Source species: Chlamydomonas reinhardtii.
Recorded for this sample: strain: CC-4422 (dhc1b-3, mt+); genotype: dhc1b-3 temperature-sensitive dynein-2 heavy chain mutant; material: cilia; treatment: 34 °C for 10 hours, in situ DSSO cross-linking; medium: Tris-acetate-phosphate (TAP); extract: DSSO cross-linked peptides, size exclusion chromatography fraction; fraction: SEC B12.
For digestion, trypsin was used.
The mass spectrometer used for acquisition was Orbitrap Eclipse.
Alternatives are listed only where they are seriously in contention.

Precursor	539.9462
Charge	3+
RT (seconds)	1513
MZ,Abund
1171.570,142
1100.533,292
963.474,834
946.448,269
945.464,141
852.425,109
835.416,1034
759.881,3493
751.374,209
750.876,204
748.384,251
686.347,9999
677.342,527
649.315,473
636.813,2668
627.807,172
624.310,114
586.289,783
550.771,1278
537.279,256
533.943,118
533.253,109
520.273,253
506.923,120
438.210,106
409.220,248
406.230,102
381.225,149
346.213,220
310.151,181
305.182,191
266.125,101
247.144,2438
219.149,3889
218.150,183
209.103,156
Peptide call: VFVTAHQSVENTSAK, probability 99%
Modifications: none; Calculated monoisotopic mass: 1616.8158 Da; Intensity explained: 98%; From protein: Dynein-1-beta heavy chain, flagellar inner arm I1 complex (DHC10, Q9MBF8); Residues: 3037-3051; Order taken from the database: A14-K15
Explained peaks: 209.103 -> int. AH, 218.150 -> y2, 219.149 -> a2, 247.144 -> b2, 266.125 -> int. HQ, 305.182 -> y3, 310.151 -> int. TAH, 346.213 -> b3, 406.230 -> y4, 409.220 -> int. VTAH, 438.210 -> int. TAHQ, 506.923 -> y14^3+, 520.273 -> y5, 533.943 -> precursor-H2O^3+, 550.771 -> y10^2+, 586.289 -> y11^2+, 627.807 -> y12-H2O^2+, 636.813 -> y12^2+, 649.315 -> y6, 677.342 -> y13-H2O^2+, 686.347 -> y13^2+, 748.384 -> y7, 750.876 -> y14-H2O^2+, 751.374 -> y14-NH3^2+, 759.881 -> y14^2+, 835.416 -> y8, 945.464 -> y9-H2O, 946.448 -> y9-NH3, 963.474 -> y9, 1100.533 -> y10, 1171.570 -> y11